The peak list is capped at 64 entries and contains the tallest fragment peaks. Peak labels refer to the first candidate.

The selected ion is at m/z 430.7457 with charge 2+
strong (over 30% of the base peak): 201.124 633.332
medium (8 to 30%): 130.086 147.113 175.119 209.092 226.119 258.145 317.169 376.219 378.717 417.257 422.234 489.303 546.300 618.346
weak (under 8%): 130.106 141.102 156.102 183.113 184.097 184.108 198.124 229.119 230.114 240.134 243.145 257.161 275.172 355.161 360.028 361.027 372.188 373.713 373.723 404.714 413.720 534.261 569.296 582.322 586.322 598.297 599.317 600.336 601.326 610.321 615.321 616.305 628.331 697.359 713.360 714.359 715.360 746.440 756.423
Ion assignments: y1 147.11; y2 275.17; y3 376.22; y4 489.30; y5 618.35; y6 746.44; y6++ 373.72; b2 243.15; b3 372.19; b5 586.32; y1-NH3 130.09; y2-H2O 257.16; y2-NH3 258.15; y5-H2O 600.34; y5-NH3 601.33; b2-NH3 226.12; b3-NH3 355.16; b5-NH3 569.30; b6-NH3 697.36; precursor-NH3++ 422.23
Proposed peptide: NKELTQK, 99%
Modified residues: none
Elemental formula: C36H65N11O13
Calculated mass: 859.4763 Da
Mass error: +0.6 ppm
Explained intensity: 29%
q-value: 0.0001
Protein match: U3 small nucleolar RNA-associated protein 14 homolog A (Utp14a, Q640M1)
Protein positions: 330-336
Measured neutral mass: 859.477 Da
Stretches of unproven order: none

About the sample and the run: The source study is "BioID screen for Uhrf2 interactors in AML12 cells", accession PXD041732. Sample species: Mus musculus. Experimental condition: strain: AML12; material: hepatocyte cell line cells; genotype: doxycycline-inducible Uhrf2-BioID; treatment: doxycycline + MG-132; dose: doxycycline 10 ug/ml, MG-132 5 uM; medium: DMEM, 10% FBS, 1% penicillin/streptomycin, 50 uM biotin; extract: streptavidin pull-down of biotinylated proteins. Protease used: trypsin. The instrument was Q Exactive HF.